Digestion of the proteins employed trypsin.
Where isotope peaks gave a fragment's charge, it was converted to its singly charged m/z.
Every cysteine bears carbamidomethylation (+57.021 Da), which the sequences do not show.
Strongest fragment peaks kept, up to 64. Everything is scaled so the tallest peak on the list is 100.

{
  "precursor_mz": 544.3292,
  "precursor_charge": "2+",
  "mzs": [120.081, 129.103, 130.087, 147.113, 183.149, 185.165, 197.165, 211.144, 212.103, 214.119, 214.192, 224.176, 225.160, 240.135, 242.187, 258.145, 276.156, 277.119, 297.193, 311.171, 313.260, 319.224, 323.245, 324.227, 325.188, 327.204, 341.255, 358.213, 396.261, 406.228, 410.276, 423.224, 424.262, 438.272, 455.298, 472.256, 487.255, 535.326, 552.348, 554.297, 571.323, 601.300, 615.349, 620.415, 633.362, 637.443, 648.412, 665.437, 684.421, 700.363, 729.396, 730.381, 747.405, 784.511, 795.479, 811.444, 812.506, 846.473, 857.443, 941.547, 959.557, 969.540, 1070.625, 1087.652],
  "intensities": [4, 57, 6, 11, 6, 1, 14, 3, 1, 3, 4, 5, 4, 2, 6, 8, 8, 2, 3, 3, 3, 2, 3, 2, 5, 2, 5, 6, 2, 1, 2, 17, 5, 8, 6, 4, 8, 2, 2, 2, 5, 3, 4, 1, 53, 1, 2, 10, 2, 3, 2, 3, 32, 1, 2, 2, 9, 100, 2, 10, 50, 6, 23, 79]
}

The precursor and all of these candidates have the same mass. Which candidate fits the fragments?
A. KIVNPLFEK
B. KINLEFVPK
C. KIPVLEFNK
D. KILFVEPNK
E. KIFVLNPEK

A: KIVNPLFEK. b and y ions matched: 14 for A, 5 for B, 5 for C, 7 for D and 8 for E.

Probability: 99%
Fragment assignments: 147.113: y1 +K | 276.156: y2 +E | 423.224: y3 +F | 633.362: y5 +PL | 747.405: y6 +N | 846.473: y7 +V | 959.557: y8 +I | 242.187: b2 +KI | 341.255: b3 +V | 455.298: b4 +N | 552.348: b5 +P | 665.437: b6 +L | 812.506: b7 +F | 941.547: b8 +E | 129.103: y1-H2O | 130.087: y1-NH3 | 258.145: y2-H2O | 615.349: y5-H2O | 729.396: y6-H2O | 730.381: y6-NH3 | 224.176: b2-H2O | 225.160: b2-NH3 | 323.245: b3-H2O | 324.227: b3-NH3 | 438.272: b4-NH3 | 648.412: b6-NH3 | 795.479: b7-NH3 | 214.192: a2 | 313.260: a3 | 637.443: a6 | 784.511: a7 | 535.326: prec-H2O²⁺ | 1087.652: prec | 183.149: internal PL-CO | 211.144: internal PL | 212.103: internal NP | 214.119: internal VN | 277.119: internal FE | 311.171: internal VNP | 325.188: internal NPL | 327.204: internal IVN | 358.213: internal PLF | 472.256: internal NPLF | 487.255: internal PLFE | 120.081: Imm-F